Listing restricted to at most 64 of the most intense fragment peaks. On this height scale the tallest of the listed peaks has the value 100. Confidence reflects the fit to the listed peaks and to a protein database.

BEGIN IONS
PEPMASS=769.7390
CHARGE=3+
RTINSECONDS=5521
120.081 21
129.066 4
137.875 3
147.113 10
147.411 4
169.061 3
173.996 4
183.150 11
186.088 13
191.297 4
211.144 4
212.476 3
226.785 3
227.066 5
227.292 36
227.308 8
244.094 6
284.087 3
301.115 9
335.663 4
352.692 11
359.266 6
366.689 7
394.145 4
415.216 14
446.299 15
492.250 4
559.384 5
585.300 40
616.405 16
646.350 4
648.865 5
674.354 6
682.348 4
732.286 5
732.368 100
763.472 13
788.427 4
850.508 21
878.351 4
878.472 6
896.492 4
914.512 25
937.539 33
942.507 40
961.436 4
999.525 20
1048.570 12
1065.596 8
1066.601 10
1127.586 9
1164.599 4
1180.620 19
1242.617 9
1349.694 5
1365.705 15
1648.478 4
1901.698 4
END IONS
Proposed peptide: LREADFPIGQDQSSFGLSLVK, 99%
Modified residues: none
Chemical formula: C103H163N27O33
Error: +2.0 ppm
Explained intensity: 77%
Bonds covered: 15 of 20
Precursor neutral mass: 2306.195 Da
Peak assignments:
732.368	b6
585.300	b5
942.507	b8
937.539	y9
914.512	a8
850.508	y8
120.081	immonium F
999.525	b9
1180.620	y11
616.405	y6
1365.705	y13
446.299	y4
415.216	b7^2
186.088	int(GQ)
763.472	y7
1048.570	y10-NH3
183.150	int(PI-CO)
147.113	y1
1066.601	y10+i
1127.586	b10
1242.617	b11
301.115	int(GQD)
1065.596	y10
366.689	b6^2
244.094	int(QD)
674.354	y13-H2O^2
359.266	y3
559.384	y5
211.144	int(PI)
788.427	y15^2

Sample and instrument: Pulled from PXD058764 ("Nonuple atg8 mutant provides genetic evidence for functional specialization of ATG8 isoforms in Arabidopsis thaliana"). Organism(s): Arabidopsis thaliana. Sample conditions: strain: Col-0; material: seedlings, 7-day-old; extract: streptavidin pull-down of biotinylated proteins, on-bead trypsin digest. Protease for the digest: trypsin. Peptides were fragmented with HCD and the spectra were recorded on Orbitrap Exploris 480.